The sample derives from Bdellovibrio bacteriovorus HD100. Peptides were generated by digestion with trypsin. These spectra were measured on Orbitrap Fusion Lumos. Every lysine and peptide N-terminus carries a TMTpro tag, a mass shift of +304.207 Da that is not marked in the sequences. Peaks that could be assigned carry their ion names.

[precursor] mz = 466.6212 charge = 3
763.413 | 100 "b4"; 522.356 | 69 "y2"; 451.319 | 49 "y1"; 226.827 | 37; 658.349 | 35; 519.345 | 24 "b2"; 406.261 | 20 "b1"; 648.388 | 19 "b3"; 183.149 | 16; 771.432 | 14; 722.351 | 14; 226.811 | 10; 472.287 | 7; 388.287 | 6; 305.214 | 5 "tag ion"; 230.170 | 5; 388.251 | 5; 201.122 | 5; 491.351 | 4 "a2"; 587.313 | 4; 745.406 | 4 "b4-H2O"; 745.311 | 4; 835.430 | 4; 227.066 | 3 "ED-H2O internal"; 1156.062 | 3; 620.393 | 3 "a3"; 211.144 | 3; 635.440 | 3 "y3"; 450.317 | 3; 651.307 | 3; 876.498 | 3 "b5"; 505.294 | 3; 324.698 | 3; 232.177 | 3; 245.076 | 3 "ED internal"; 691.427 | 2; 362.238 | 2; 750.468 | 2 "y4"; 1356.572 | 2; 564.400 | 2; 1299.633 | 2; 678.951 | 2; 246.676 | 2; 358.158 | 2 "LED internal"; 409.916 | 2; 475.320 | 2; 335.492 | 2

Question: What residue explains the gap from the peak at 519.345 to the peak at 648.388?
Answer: The spacing of 129.043 matches glutamate (E), whose residue mass is 129.043.

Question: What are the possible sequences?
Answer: TLEDIAK
Confidence: 99%
Could also be: none